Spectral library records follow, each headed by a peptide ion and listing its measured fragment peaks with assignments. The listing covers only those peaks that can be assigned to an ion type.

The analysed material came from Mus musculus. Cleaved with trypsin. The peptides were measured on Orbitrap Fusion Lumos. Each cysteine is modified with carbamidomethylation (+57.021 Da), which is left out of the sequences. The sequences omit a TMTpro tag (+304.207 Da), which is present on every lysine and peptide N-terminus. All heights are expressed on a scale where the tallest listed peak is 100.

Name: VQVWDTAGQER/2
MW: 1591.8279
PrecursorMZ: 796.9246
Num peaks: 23
101.07 4 Q immonium
112.09 6 R-NH3 immonium
158.09 4 y1-NH3
159.09 10 W immonium
175.12 30 y1
228.14 5 internal-QV
287.14 4 y2-NH3
305.22 17 whole tag
376.29 21 a1
404.29 25 b1
489.25 4 y4
532.35 23 b2
560.29 12 y5
631.42 17 b3
661.33 100 y6
759.33 4 y7-NH3
776.36 11 y7
817.49 5 b4
932.52 11 b5
962.44 17 y8
1061.51 10 y9
1172.55 6 y10-NH3
1189.57 18 y10
Confidence: firm, 99%

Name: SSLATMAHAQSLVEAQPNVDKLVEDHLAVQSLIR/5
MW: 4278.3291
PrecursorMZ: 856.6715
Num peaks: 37
101.07 22 Q immonium
104.05 8 M immonium
110.07 100 H immonium
175.12 20 y1
200.10 8 internal-AQ
201.12 8 internal-SL
209.11 9 internal-AH
212.10 11 internal-PN
305.22 16 whole tag
552.30 28 b8^2
587.82 25 b9^2
592.36 10 b3
616.38 13 y5
651.85 27 b10^2
663.40 20 b4
686.36 32 b11-H2O^2
695.36 41 b11^2
715.45 19 y6
738.41 8 y13-NH3^2
742.90 34 b12-H2O^2
746.44 13 b5-H2O
751.91 22 b12^2
752.41 24 b12^2+i
764.45 25 b5
786.49 53 y7
801.44 28 b13^2
865.96 24 b14^2
866.46 33 b14^2+i
895.49 15 b6
899.56 22 y8
948.51 17 b7-H2O
965.52 9 b16^2
966.53 49 b7
1036.64 23 y9
1175.68 18 y18^2
1176.18 41 y18^2+i
1280.70 13 y11
Confidence: good, 90%

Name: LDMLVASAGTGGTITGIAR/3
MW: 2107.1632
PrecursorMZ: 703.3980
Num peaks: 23
104.05 11 M immonium
158.09 8 y1-NH3
159.08 8 internal-AS
175.12 29 y1
229.13 6 y2-NH3
246.16 6 y2
305.21 21 whole tag
418.30 17 b1
517.31 11 y5
533.33 32 b2
630.39 9 y6
664.37 82 b3
777.46 100 b4
788.47 14 y8
845.49 26 y9
876.52 17 b5
946.54 12 y10
985.55 11 y11-H2O
1003.56 30 y11
1074.60 9 y12
1143.60 7 y13-H2O
1161.62 9 y13
1232.67 6 y14
Confidence: firm, 99%

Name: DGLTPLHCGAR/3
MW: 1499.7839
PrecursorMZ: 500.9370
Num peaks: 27
110.07 100 H immonium
158.09 9 y1-NH3
175.12 28 y1
183.15 18 internal-PL-CO
211.15 5 internal-PL
229.13 6 y2-NH3
251.15 5 internal-LH
289.10 7 internal-CGA
298.10 10 internal-HC
300.64 25 y5^2
303.18 12 y3
305.21 20 whole tag
405.71 4 y7^2
420.24 19 b1
446.18 11 y4-NH3
463.21 46 y4
477.26 68 b2
562.35 35 a3
583.24 9 y5-NH3
590.35 56 b3
600.27 55 y5
663.40 7 a4
673.39 21 b4-H2O
691.40 29 b4
713.35 31 y6
793.39 5 y7-NH3
810.41 55 y7
Confidence: firm, 99%